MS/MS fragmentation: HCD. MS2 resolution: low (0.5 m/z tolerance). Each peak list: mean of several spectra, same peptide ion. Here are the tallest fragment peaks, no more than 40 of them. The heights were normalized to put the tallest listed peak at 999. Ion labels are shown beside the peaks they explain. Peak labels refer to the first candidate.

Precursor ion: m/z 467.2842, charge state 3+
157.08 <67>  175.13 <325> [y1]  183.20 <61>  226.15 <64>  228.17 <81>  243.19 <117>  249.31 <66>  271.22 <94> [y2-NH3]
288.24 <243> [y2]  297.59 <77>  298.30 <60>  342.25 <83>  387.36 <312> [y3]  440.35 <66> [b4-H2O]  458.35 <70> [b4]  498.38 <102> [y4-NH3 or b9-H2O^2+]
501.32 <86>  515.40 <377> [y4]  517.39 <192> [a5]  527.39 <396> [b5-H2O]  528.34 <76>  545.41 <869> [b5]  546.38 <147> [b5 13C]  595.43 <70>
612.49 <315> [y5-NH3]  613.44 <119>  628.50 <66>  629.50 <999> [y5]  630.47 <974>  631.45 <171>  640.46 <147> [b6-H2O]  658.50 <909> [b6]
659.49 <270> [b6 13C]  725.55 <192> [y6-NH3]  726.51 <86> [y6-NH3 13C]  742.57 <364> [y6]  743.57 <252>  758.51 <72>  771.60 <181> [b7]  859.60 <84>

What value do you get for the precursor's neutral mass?
From (m/z − 1.00728) × 3 we get 1398.831 Da.

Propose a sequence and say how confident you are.
RLSTSILNQVIR
Conf.: almost certain, 99%
Alternative assignments: nothing close

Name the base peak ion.
The ion at m/z 629.50 is y5, corresponding to the last 5 residues (NQVIR), charge 1+.